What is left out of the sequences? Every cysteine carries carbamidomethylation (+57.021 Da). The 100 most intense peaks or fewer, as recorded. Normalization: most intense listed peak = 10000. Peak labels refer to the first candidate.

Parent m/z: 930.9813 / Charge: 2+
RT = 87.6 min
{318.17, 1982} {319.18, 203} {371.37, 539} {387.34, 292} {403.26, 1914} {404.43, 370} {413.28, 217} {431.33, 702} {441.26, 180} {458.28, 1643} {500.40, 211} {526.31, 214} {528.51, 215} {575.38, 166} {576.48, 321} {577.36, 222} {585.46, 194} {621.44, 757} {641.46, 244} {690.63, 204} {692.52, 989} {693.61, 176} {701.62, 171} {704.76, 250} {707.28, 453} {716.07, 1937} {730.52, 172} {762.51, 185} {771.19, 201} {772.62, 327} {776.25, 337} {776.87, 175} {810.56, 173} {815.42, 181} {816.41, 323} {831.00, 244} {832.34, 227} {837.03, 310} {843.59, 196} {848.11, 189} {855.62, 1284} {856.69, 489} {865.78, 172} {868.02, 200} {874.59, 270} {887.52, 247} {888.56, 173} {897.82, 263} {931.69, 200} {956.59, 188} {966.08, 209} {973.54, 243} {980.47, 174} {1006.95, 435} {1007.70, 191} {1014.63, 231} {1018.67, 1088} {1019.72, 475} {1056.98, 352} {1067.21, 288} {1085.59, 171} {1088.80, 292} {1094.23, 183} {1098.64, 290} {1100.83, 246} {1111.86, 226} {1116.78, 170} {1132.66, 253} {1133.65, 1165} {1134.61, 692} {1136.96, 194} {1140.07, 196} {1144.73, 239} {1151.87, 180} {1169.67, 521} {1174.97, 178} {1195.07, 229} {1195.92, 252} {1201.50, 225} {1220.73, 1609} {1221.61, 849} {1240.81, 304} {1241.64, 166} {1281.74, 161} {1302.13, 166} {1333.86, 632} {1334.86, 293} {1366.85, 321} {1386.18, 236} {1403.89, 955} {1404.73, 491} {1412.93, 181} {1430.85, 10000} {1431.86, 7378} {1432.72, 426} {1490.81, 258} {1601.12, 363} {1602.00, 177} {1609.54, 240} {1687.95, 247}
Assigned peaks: 371.37 = y3 +PVR, 458.28 = y4 +S, 621.44 = y5 +Y, 692.52 = y6 +A, 855.62 = y7 +Y, 1018.67 = y8 +Y, 1133.65 = y9 +D, 1220.73 = y10 +S, 1333.86 = y11 +L, 1430.85 = y12 +P, 716.07 = y12²⁺, 772.62 = y13²⁺ +L, 874.59 = y15²⁺ +FG, 318.17 = b3 +LFG, 431.33 = b4 +L, 528.51 = b5 +P, 641.46 = b6 +L, 843.59 = b8 +SD, 1169.67 = b10 +YY, 1240.81 = b11 +A, 1403.89 = b12 +Y, 1490.81 = b13 +S, 403.26 = a4, 500.40 = a5, 693.61 = y6 isotope, 856.69 = y7 isotope, 1019.72 = y8 isotope, 1134.61 = y9 isotope, 1221.61 = y10 isotope, 1241.64 = b11 isotope, 1334.86 = y11 isotope, 1404.73 = b12 isotope, 1431.86 = y12 isotope
Assignment: LFGLPLSDYYAYSPVR (almost certain)
Mass error: +1.2 ppm; Matched intensity: 72%; Observed mass: 1859.948 Da

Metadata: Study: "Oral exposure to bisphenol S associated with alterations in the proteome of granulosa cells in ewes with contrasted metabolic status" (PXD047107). Material from Ovis aries was analysed. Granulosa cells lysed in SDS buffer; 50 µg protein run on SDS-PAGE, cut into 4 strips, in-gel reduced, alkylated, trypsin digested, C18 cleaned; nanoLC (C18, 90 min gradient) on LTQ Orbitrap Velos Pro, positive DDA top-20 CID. Digestion enzyme: trypsin. Acquired on LTQ Orbitrap Velos. MS2 resolution: low (0.5 m/z tolerance).